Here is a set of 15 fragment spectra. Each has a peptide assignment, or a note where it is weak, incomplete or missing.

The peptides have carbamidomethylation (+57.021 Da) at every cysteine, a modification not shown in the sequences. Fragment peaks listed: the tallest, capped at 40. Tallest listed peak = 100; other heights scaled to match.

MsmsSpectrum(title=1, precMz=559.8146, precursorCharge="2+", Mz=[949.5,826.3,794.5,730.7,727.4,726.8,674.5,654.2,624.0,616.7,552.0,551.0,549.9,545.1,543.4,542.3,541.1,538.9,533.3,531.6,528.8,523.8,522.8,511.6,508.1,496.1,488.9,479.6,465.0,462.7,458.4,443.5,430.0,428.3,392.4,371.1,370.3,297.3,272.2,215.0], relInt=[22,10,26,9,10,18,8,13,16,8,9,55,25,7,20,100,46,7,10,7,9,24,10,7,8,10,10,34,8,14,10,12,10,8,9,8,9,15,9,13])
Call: unassigned
Neutral mass: 1117.615 Da

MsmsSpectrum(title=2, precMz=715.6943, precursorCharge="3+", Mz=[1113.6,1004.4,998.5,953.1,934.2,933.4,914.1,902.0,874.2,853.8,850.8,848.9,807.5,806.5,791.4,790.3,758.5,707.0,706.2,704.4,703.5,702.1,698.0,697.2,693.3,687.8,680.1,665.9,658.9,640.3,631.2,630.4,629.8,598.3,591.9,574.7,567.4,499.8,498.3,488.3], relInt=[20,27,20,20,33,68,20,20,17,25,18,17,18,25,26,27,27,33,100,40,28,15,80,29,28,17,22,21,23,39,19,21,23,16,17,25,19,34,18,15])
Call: NDKYDGIIVEPASLPSDPSK
ID confidence: 25%
Neutral mass: 2144.061 Da
Peak assignments:
y6	630.4
y10	998.5
y10++	499.8
b6	693.3
b10++	574.7
b13++	702.1
b14++	758.5
b16++	850.8

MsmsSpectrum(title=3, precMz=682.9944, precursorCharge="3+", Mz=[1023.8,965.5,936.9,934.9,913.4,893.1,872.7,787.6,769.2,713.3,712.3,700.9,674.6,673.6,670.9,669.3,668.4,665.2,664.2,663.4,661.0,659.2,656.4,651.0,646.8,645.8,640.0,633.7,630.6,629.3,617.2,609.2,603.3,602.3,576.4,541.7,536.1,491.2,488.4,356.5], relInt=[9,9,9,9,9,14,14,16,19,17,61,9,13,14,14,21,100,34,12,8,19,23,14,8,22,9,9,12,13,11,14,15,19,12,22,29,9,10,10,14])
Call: RRELLAGGDGGGWGGSCWR
ID confidence: 65%
Neutral mass: 2045.961 Da
Peak assignments:
y5	665.2
y8	965.5
b5	668.4
b11++	541.7
b13++	663.4
b18++ or y18-H2O++	936.9
b5 M+1	669.3

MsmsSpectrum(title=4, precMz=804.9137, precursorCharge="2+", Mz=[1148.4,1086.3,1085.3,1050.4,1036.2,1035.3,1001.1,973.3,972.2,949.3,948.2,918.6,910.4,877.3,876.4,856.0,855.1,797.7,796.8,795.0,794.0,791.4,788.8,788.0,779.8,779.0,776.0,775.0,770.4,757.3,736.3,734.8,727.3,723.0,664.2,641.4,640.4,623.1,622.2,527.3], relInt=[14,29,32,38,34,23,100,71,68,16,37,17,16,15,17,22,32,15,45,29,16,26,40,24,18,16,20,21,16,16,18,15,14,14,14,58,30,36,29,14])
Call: unknown
Neutral mass: 1607.813 Da

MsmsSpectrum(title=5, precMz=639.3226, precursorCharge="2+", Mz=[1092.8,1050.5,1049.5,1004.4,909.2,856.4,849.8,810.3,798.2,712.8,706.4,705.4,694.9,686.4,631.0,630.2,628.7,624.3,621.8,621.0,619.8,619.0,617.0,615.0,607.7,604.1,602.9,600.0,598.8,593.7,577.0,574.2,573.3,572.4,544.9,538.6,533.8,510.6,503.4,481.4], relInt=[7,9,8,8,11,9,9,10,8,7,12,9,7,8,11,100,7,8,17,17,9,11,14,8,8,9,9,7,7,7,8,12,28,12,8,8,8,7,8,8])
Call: VETDFLPSDVR
ID confidence: 70%
Neutral mass: 1276.631 Da
Peak assignments:
y5	573.3
y6	686.4
y9	1049.5
b6	705.4
b9	1004.4
parent-H2O++	630.2

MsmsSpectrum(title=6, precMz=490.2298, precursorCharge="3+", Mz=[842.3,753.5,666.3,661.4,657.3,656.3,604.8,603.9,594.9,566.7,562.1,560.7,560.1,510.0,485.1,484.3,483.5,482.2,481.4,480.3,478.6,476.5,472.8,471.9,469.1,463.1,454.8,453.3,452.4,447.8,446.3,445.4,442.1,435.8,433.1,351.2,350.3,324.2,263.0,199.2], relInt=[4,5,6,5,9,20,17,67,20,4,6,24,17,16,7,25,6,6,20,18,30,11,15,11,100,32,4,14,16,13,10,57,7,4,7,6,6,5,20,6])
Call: none found
Neutral mass: 1467.668 Da

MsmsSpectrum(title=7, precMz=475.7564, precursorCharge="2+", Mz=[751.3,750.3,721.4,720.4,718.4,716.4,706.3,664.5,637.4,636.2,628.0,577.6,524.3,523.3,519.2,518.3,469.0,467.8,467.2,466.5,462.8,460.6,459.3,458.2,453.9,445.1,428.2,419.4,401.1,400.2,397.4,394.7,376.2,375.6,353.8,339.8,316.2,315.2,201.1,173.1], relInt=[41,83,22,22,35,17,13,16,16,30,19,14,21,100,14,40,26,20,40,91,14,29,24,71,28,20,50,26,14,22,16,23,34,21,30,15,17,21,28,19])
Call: SLNIFNSR
ID confidence: 70%
Neutral mass: 949.498 Da
Peak assignments:
y3	376.2
y4	523.3
y5	636.2
y6	750.3
b2	201.1
b3	315.2
b4	428.2
a2	173.1
parent-H2O++	466.5
y4 M+1	524.3
y5 M+1	637.4
y6 M+1	751.3

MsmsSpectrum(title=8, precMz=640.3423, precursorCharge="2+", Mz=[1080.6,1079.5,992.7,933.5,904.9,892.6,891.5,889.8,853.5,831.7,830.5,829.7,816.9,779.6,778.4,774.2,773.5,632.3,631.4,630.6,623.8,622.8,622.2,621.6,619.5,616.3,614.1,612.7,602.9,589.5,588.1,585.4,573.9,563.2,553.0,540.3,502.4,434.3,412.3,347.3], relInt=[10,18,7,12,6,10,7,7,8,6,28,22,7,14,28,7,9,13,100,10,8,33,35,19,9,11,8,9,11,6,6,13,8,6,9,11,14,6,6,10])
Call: SLSTLSQESSIK
ID confidence: 95%
Calculated monoisotopic mass: 1278.6667 Da
Error: +2.6 ppm
Neutral mass: 1278.670 Da
Peak assignments:
y3	347.3
y4	434.3
y5	563.2
y7	778.4
y8	891.5
y9	992.7
y10	1079.5
y10++	540.3
b5	502.4
b6	589.5
b9	933.5
parent-H2O++	631.4
y10 M+1	1080.6

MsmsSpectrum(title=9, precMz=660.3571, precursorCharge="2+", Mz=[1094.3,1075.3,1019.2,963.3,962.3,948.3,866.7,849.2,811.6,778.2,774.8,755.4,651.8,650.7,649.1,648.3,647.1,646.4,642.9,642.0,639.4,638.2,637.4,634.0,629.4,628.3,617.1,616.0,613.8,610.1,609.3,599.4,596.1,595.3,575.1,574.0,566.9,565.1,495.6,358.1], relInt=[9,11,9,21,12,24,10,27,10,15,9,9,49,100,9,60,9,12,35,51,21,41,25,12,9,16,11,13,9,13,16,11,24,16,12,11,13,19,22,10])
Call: unknown
Neutral mass: 1318.700 Da

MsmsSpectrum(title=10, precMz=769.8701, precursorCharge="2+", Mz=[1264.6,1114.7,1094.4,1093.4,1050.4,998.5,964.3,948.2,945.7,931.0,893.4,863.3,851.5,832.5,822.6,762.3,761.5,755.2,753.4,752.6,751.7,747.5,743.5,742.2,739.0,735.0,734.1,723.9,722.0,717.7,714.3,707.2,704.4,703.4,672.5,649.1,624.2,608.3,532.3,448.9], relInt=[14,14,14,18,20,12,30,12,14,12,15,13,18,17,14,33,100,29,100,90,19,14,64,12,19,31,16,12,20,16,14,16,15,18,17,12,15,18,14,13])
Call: no peptide assigned
Neutral mass: 1537.726 Da

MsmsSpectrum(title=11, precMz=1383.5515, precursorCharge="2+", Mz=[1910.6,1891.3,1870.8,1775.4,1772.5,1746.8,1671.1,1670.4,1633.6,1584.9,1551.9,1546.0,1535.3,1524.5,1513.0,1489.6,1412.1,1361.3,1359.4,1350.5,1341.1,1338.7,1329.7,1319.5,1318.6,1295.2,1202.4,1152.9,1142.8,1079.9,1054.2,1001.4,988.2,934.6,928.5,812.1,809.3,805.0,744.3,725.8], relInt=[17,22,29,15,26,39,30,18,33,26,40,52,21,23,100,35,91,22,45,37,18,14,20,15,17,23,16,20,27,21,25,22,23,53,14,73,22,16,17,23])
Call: unknown
Neutral mass: 2765.088 Da

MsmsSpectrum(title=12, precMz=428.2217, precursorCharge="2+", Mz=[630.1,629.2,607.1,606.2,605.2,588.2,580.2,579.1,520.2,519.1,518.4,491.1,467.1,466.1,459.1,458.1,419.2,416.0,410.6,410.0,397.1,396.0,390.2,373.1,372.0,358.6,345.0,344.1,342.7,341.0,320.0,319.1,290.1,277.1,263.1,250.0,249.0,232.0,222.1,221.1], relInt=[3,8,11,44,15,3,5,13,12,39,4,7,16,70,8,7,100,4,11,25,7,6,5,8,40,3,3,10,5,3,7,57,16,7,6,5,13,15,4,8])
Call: EFIFSGR
ID confidence: 60%
Neutral mass: 854.429 Da
Peak assignments:
y2	232.0
y3	319.1
y4	466.1
y5	579.1
y5++	290.1
b2	277.1
b3	390.2
b3-H2O	372.0
b4-H2O	519.1
b5-H2O	606.2
a2	249.0
parent-H2O++	419.2
b3-H2O M+1	373.1
y4 M+1	467.1
b4-H2O M+1	520.2
y5 M+1	580.2
b5-H2O M+1	607.1

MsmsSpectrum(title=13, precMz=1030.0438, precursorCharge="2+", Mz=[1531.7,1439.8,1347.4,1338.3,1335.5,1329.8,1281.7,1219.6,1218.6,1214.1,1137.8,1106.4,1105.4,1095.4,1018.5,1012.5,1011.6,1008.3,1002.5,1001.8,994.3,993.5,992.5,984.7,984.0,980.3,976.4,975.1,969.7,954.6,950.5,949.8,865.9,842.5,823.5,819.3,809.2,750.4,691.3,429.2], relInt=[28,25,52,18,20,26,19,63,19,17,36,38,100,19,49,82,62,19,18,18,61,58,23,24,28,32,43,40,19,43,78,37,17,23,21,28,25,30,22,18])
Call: VESLVAIEIPSQTLESSEK
ID confidence: 90%
Calculated monoisotopic mass: 2058.0732 Da
Error: -0.1 ppm
Neutral mass: 2058.073 Da
Peak assignments:
y9	1008.3
y10	1105.4
y11	1218.6
y12	1347.4
y14	1531.7
y18++	980.3
b4	429.2
b9	954.6
b8-H2O	823.5
y10 M+1	1106.4

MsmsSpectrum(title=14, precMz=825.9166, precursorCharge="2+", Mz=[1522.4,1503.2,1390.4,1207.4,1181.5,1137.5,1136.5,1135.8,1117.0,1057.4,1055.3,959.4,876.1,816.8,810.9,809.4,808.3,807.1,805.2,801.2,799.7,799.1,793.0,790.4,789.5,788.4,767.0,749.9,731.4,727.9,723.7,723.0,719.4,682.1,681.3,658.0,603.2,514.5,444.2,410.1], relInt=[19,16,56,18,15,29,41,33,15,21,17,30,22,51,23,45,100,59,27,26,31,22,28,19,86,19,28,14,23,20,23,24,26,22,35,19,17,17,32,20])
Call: unidentified
Neutral mass: 1649.819 Da

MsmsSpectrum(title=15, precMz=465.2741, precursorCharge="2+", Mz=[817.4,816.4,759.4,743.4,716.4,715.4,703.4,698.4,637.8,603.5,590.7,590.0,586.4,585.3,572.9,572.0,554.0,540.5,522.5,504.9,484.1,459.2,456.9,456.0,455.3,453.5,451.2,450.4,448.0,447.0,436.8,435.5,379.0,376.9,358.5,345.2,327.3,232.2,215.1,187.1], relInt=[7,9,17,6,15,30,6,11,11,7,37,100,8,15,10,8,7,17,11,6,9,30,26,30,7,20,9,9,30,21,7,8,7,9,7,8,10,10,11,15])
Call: ITEQILGR
ID confidence: 80%
Neutral mass: 928.534 Da
Peak assignments:
y2	232.2
y3	345.2
y5	586.4
y6	715.4
y7	816.4
b2	215.1
b5	585.3
b6	698.4
y3-H2O	327.3
b4-NH3	455.3
a2	187.1
parent-H2O++	456.0
y6 M+1	716.4

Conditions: The sample was prepared from Ceratopteris richardii. Frozen fronds powdered, extracted in Tris/NaCl/NP40 buffer, fractionated by SEC (BioSep SEC-s4000), SP3 bead digestion with trypsin, C18 desalting, Orbitrap Fusion data-dependent CID, 75 min gradient. Protease: trypsin. Instrument: Orbitrap Fusion. MS2 resolution: low (0.5 m/z tolerance).